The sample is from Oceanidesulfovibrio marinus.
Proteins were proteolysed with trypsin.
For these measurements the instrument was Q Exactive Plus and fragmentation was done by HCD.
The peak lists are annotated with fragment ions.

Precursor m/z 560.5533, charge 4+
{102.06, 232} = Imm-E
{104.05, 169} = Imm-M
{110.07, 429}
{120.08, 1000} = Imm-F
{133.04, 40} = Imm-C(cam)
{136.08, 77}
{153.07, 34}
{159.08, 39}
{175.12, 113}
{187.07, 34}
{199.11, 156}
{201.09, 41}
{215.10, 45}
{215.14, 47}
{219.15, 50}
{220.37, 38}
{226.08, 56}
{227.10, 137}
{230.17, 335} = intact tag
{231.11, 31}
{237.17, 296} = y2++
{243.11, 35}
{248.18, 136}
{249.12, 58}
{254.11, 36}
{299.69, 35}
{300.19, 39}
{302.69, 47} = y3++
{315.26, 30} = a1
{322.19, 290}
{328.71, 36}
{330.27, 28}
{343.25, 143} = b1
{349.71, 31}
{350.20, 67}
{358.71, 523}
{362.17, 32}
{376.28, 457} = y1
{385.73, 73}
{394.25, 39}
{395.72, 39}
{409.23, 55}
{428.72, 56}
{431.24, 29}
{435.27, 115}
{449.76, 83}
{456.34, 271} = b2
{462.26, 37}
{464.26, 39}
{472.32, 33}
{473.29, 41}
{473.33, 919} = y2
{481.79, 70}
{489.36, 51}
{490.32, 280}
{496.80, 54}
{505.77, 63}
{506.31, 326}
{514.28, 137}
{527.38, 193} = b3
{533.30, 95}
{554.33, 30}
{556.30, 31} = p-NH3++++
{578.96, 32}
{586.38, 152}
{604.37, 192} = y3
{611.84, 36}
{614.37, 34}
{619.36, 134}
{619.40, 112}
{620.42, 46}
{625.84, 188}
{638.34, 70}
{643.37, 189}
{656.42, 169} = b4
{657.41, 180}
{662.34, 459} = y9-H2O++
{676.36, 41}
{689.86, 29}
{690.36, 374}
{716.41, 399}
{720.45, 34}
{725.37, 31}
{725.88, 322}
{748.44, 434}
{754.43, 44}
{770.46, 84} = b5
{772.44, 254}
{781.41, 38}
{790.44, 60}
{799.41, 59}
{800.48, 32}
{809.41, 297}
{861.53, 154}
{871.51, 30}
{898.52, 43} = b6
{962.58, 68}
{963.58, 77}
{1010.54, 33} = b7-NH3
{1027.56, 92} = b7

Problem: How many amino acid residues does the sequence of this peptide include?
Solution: Its length is 15 residues.

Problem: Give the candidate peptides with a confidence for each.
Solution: (+229.16)-IIAENQEFTC(+57.02)TVMPK(+229.16), confident
Likely interfering peptide: (+229.16)-LLYEITPENK(+229.16) (3+, m/z 560.00): 490.32 = y2 | 619.36 = y3 | 619.40 = b3 | 716.41 = y4 | 748.44 = b4 | 962.58 = b6